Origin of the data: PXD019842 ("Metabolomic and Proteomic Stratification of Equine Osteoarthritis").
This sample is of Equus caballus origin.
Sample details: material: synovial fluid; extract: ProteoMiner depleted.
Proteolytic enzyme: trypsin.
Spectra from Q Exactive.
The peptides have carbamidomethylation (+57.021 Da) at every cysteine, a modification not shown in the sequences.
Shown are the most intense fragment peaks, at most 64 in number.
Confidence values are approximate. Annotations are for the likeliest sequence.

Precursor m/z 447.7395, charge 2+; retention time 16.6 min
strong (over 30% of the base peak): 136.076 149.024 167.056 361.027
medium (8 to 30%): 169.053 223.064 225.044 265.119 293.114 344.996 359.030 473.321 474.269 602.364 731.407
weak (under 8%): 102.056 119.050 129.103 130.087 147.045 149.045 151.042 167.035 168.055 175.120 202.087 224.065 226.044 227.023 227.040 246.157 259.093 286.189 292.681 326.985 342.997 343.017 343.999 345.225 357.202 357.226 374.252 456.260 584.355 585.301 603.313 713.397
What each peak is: {"immonium Y": 136.076, "a2": 265.119, "y5": 602.364, "y6": 731.407, "y4": 474.269, "b2": 293.114, "y6-H2O²⁺": 357.202, "y3": 345.225, "immonium E": 102.056, "y4-H2O": 456.260, "y6-H2O": 713.397, "y5-H2O²⁺": 292.681, "y5-H2O": 584.355, "y1": 175.120}
Peptide: YEKELGR
Match probability: 0.95
Could also be: YEEVARK (0.05)
More than one sequence is compatible with the scan.
Modified residues: none
Precursor error: +4.2 ppm
Bond coverage: 5 of 6
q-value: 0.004
Protein match: Interferon induced protein with tetratricopeptide repeats 3 (IFIT3, F6RN56)
Protein's organism: Equus caballus
Cleavage: one end was not made by the enzyme